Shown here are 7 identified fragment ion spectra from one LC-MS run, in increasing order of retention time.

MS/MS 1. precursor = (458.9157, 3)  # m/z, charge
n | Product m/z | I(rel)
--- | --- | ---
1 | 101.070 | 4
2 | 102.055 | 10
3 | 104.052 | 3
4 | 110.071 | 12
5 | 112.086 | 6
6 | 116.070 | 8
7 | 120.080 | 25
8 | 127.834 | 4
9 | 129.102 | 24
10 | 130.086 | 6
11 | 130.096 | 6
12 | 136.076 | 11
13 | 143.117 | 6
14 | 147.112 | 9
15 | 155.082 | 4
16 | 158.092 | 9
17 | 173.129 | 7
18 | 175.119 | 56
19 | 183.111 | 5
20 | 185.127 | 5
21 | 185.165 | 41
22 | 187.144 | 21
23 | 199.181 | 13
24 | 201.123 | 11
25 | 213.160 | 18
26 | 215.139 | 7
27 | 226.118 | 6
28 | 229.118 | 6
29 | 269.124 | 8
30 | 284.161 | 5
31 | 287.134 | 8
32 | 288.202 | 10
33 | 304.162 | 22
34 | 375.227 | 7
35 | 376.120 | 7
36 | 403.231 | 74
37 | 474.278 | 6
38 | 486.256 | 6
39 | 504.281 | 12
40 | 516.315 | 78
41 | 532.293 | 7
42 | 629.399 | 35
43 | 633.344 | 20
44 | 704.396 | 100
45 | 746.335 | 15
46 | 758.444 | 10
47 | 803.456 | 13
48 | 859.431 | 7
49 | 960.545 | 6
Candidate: IKEDMELLVER
Assignment confidence: confident
Other candidates: none
Modified residues: none; Calculated monoisotopic mass: 1373.7225 Da; Observed mass: 1373.725 Da
Marked peaks: 102.06: E immonium; 104.05: M immonium; 112.09: R-17 immonium; 158.09: y1-17; 175.12: y1; 185.17: LV-28 internal; 201.12: VE-28 internal; 213.16: LV internal; 229.12: VE internal; 287.13: y2-17; 304.16: y2; 376.12: EDM internal; 403.23: y3; 486.26: b4; 516.32: y4; 629.40: y5; 746.34: b6; 758.44: y6; 859.43: b7

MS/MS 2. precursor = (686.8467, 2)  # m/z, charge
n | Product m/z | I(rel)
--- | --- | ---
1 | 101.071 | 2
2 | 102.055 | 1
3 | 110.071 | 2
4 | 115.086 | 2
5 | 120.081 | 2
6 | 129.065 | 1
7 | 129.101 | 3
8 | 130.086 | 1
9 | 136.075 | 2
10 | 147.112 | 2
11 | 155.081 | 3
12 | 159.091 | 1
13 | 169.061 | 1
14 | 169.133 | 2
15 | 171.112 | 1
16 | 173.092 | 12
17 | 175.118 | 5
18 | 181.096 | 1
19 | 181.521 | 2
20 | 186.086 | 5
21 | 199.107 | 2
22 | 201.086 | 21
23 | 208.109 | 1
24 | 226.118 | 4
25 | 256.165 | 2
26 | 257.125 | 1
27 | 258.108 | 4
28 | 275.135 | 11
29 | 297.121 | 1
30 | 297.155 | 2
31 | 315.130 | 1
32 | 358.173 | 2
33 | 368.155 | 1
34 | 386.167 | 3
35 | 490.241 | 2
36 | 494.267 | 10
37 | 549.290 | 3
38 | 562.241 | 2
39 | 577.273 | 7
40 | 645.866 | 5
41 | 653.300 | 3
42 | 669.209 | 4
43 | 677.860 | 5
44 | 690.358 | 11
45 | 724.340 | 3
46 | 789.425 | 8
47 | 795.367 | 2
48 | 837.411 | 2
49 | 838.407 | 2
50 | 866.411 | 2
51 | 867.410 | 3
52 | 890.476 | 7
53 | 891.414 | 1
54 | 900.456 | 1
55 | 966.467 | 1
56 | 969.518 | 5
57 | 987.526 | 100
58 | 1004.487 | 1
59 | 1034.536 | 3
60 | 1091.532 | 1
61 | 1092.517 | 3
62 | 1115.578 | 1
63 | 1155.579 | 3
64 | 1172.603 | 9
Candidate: AEGQPTVLSWER
Assignment confidence: confident
Other candidates: none
Modified residues: none; Calculated monoisotopic mass: 1371.6783 Da; Observed mass: 1371.679 Da
Marked peaks: 101.07: Q immonium; 102.06: E immonium; 159.09: W immonium; 171.11: PT-28 internal; 173.09: a2; 175.12: y1; 181.10: PT-18 internal; 186.09: GQ internal; 199.11: PT internal; 201.09: b2; 226.12: QP internal; 258.11: b3; 297.12: EGQ-18 internal; 315.13: EGQ internal; 358.17: a4; 368.16: b4-18; 386.17: b4; 490.24: y3; 494.27: y8^2; 549.29: y9-18^2; 577.27: y4; 690.36: y5; 789.43: y6; 890.48: y7; 969.52: y8-18; 987.53: y8; 1115.58: y9; 1155.58: y10-17; 1172.60: y10

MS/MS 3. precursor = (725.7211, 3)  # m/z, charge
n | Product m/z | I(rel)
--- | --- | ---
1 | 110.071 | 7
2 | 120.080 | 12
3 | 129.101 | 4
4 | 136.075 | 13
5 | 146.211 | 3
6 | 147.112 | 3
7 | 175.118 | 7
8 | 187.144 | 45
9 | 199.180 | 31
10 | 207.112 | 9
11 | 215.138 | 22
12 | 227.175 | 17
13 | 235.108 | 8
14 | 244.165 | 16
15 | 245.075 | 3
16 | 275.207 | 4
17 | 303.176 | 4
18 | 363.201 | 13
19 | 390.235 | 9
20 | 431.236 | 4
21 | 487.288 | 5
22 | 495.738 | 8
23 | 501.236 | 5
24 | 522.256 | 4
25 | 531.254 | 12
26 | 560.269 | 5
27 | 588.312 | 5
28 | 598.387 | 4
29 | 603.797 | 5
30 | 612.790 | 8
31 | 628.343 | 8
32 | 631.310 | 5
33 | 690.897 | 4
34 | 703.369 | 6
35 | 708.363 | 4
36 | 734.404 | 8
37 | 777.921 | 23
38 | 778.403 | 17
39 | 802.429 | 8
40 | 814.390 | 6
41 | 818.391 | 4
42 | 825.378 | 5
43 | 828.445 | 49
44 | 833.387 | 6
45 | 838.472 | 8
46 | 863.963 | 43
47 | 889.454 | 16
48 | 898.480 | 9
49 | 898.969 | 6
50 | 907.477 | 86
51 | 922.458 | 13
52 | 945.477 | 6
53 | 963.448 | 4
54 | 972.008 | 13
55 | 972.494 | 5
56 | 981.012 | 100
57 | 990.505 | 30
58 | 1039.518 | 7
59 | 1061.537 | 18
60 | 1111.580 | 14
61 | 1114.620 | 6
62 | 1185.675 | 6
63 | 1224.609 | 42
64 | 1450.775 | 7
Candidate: TLFSATSSIRPGQLQQSPTR
Assignment confidence: confident
Other candidates: none
Modified residues: none; Calculated monoisotopic mass: 2174.1444 Da; Observed mass: 2174.141 Da
Marked peaks: 120.08: F immonium; 175.12: y1; 187.14: a2; 207.11: FS-28 internal; 215.14: b2; 235.11: FS internal; 431.24: b4-18; 588.31: y5; 690.90: y12^2; 708.36: b7; 734.40: y13^2; 777.92: y14^2; 828.45: y15^2; 863.96: y16^2; 898.48: y17-18^2; 898.97: y17-17^2; 907.48: y17^2; 972.01: y18-18^2; 972.49: y18-17^2; 981.01: y18^2; 1111.58: y10; 1450.78: y13-17

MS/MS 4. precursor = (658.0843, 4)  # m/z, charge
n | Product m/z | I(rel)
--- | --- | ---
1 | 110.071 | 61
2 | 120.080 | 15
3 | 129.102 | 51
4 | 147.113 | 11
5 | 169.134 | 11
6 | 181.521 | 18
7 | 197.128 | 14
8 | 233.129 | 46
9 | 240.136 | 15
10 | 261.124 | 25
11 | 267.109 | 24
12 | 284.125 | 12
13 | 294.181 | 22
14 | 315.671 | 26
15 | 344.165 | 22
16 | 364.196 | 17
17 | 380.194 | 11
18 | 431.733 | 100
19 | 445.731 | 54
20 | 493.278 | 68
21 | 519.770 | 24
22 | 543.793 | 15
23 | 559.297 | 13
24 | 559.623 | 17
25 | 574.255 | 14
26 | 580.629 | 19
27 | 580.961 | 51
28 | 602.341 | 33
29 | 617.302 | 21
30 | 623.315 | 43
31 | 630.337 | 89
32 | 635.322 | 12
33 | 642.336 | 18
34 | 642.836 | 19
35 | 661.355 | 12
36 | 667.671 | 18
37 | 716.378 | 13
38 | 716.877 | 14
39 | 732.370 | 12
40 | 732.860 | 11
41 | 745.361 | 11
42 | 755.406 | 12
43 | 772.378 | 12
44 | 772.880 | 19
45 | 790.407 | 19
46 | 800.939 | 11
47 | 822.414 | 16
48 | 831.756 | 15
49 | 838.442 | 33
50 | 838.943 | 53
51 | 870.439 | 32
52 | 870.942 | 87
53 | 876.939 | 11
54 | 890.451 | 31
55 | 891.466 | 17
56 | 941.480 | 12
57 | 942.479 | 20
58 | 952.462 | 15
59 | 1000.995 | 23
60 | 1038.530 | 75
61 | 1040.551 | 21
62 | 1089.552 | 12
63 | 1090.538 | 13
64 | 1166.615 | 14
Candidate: HELLHPYPVM[+15.9949]TEKPGEYVAQFK
Assignment confidence: confident
Other candidates: none
Modified residues: oxidation on M10; Calculated monoisotopic mass: 2628.3046 Da; Observed mass: 2628.308 Da
Marked peaks: 110.07: H immonium; 120.08: F immonium; 129.10: y1-18; 147.11: y1; 267.11: b2; 284.13: PGE internal; 294.18: y2; 315.67: b5^2; 344.17: PVM[+15.9949] internal; 364.20: b6^2; 380.19: b3; 445.73: b7^2; 493.28: b4; 519.77: y9^2; 543.79: b9^2; 574.26: PVM[+15.9949]TE internal; 580.63: y15^3; 602.34: a5; 617.30: b10^2; 630.34: b5; 755.41: y6; 772.38: y13^2; 772.88: y13^2 M+1; 838.44: y15-64^2; 838.94: y15-64^2 M+1; 870.44: y15^2; 890.45: b7; 941.48: y8; 1038.53: y9; 1166.62: y10

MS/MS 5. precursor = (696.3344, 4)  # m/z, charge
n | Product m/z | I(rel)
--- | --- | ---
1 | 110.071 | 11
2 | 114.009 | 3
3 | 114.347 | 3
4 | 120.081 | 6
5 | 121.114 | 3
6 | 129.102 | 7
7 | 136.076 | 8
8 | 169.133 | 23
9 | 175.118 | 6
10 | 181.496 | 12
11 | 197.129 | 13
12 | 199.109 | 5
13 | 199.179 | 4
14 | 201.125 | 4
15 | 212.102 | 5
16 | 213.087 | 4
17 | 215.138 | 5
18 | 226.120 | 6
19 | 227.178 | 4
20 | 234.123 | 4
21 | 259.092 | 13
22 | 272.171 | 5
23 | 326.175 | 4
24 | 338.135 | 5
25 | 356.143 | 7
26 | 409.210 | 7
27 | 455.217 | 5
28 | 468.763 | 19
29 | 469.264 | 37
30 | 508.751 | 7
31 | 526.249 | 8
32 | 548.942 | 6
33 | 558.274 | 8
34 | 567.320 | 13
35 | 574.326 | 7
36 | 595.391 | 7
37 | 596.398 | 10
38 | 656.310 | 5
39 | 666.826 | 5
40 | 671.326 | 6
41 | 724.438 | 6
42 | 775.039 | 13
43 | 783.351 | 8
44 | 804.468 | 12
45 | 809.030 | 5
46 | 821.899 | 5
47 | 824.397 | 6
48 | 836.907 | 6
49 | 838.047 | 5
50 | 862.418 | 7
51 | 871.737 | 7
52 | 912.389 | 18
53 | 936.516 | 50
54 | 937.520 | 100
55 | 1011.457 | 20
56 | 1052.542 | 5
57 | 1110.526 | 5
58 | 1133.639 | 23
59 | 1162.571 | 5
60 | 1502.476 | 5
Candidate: TPNFGMAATHIHGSLHVVEQEGMYR
Assignment confidence: fairly confident
Other candidates: none
Modified residues: none; Calculated monoisotopic mass: 2781.3115 Da; Observed mass: 2781.308 Da
Marked peaks: 110.07: H immonium; 120.08: F immonium; 136.08: Y immonium; 175.12: y1; 199.11: b2; 526.25: y4; 558.27: b16^3; 775.04: y21^3; 783.35: y6; 836.91: b16^2; 912.39: y7; 1011.46: y8; 1110.53: y9
Probable second peptide in the scan: EEPVPDEPLPLR/2 at m/z 695.86, with 259.09: b2; 455.22: b4; 595.39: y5; 724.44: y6; 936.52: y8

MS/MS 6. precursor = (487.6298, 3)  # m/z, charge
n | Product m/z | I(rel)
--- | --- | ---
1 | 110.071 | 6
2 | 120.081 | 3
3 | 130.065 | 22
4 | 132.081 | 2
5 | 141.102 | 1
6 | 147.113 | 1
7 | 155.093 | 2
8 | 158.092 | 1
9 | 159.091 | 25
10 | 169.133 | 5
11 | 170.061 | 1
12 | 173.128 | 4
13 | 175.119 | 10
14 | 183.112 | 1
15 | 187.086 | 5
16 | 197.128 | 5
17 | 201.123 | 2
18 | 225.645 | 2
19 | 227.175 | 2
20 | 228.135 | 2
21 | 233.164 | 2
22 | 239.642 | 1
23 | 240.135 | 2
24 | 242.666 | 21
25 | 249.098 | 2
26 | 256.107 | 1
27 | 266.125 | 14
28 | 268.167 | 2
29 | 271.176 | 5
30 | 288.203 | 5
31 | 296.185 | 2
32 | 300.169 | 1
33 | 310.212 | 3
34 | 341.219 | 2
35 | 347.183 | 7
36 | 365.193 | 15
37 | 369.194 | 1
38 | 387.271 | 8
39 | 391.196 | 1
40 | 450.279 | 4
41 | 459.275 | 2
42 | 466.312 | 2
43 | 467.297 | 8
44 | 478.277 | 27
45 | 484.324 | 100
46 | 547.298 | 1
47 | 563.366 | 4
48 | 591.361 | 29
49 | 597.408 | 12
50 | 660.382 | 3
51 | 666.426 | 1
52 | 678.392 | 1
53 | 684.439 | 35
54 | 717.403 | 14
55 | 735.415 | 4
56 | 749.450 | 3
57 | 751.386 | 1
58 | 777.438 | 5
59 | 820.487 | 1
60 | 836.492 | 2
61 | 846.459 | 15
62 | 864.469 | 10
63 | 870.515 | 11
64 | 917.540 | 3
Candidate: HQVILWSLPVLR
Assignment confidence: confident
Other candidates: none
Modified residues: none; Calculated monoisotopic mass: 1459.8664 Da; Observed mass: 1459.868 Da
Marked peaks: 110.07: H immonium; 158.09: y1-17; 159.09: W immonium; 169.13: PV-28 internal; 173.13: SL-28 internal; 175.12: y1; 183.11: SL-18 internal; 197.13: PV internal; 201.12: SL internal; 227.18: IL internal; 228.14: QV internal; 239.64: b4^2; 242.67: y4^2; 249.10: b2-17; 266.13: b2; 271.18: y2-17; 288.20: y2; 296.19: b5^2; 300.17: LW internal; 310.21: LPV internal; 341.22: QVI internal; 347.18: b3-18; 365.19: b3; 387.27: y3; 450.28: a4; 466.31: y4-18; 467.30: y4-17; 478.28: b4; 484.32: y4; 563.37: a5; 591.36: b5; 597.41: y5; 666.43: y6-18; 684.44: y6; 749.45: a6; 777.44: b6; 846.46: b7-18; 864.47: b7; 870.52: y7

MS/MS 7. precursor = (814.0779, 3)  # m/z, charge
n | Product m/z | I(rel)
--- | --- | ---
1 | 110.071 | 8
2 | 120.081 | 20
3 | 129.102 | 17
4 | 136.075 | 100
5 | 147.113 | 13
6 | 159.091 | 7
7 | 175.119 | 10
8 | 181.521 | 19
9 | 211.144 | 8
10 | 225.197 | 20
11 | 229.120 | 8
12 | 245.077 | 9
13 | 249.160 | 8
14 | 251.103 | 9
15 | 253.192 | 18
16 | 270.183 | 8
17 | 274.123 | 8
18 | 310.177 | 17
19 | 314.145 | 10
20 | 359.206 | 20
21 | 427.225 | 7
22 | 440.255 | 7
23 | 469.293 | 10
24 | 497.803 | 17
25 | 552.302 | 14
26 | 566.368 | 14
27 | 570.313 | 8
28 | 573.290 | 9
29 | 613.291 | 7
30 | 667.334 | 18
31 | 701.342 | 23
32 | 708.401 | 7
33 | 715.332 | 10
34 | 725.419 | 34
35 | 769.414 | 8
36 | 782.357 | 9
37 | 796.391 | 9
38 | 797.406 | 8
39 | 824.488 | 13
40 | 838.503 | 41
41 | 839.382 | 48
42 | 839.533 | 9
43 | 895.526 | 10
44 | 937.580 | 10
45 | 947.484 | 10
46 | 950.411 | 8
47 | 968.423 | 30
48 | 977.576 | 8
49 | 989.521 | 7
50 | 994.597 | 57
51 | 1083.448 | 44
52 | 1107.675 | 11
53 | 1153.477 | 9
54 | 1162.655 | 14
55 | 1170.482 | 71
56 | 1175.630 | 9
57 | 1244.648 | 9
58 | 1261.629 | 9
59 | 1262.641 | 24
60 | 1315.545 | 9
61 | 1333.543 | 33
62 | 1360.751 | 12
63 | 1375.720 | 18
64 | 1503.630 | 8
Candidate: LPLTQTALVGLYSDEGDDELYK
Assignment confidence: confident
Other candidates: none
Modified residues: none; Calculated monoisotopic mass: 2439.2057 Da; Observed mass: 2439.212 Da
Marked peaks: 129.10: y1-18; 136.08: Y immonium; 147.11: y1; 211.14: b2; 245.08: DE internal; 251.10: YS internal; 270.18: LVG internal; 310.18: y2; 552.30: y4; 667.33: y5; 708.40: b7-17; 725.42: b7; 782.36: y6; 838.50: b8; 839.38: y7; 937.58: b9; 950.41: y8-18; 968.42: y8; 977.58: b10-17; 994.60: b10; 1083.45: y9; 1107.68: b11; 1170.48: y10; 1315.55: y11-18; 1333.54: y11

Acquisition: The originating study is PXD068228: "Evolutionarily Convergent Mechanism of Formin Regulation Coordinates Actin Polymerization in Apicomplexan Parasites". The origin of the sample is Toxoplasma gondii ME49. The sample: strain: ME49; extract: in-gel tryptic digest. Protease: trypsin. Acquired on Orbitrap Eclipse.